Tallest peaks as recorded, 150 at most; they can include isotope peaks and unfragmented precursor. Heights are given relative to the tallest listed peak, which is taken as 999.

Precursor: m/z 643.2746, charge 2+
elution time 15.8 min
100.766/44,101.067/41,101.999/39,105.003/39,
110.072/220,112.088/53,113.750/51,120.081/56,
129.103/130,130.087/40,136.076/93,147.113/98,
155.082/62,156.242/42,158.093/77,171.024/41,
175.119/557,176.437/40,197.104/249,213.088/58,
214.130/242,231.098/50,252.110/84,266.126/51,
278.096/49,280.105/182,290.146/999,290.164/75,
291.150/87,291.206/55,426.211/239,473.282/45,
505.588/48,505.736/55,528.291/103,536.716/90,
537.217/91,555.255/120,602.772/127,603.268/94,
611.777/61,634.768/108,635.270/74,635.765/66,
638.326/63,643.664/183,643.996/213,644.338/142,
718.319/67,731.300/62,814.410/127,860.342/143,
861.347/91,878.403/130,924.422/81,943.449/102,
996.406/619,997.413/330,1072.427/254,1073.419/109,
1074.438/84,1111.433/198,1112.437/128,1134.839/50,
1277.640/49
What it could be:
#1 GRPDEYYDDR | 99%
PTMs: none
Molecular formula: C54H76N16O21
Calculated mass: 1284.5371 Da
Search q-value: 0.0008
Protein: FHA domain-containing protein FhaA (fhaA, P71590)
Position in protein: 169-178
Cleavage: one end was not made by the enzyme
Residues whose order the peaks leave open: G1-R2, P3-D4, Y7-D8
Fragment matches: 175.119 -> y1, 290.146 -> y2, 731.300 -> y5, 860.342 -> y6, 1072.427 -> y8, 536.716 -> y8²⁺, 214.130 -> b2, 426.211 -> b4, 555.255 -> b5, 718.319 -> b6, 996.406 -> b8, 1111.433 -> b9, 158.093 -> y1-NH3, 197.104 -> b2-NH3, 634.768 -> precursor-NH3²⁺, 213.088 -> PD internal, 112.088 -> immonium R-NH3, 136.076 -> immonium Y, 291.150 -> y2+i, 537.217 -> y8²⁺+i, 635.270 -> precursor-NH3²⁺+i, 861.347 -> y6+i, 997.413 -> b8+i, 1112.437 -> b9+i

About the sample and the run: The study covers Homo sapiens and Mycobacterium tuberculosis H37Rv. EBC lyophilised; 35 µg protein in 5% SDS, TCEP/chloroacetamide, S-Trap trypsin digestion; nanoLC C18 50 cm, 60 min gradient, Q Exactive HF-X DDA top12 HCD; Mascot search against human and M. tuberculosis H37Rv. The proteins had been digested by trypsin. The data come from Q Exactive HF-X.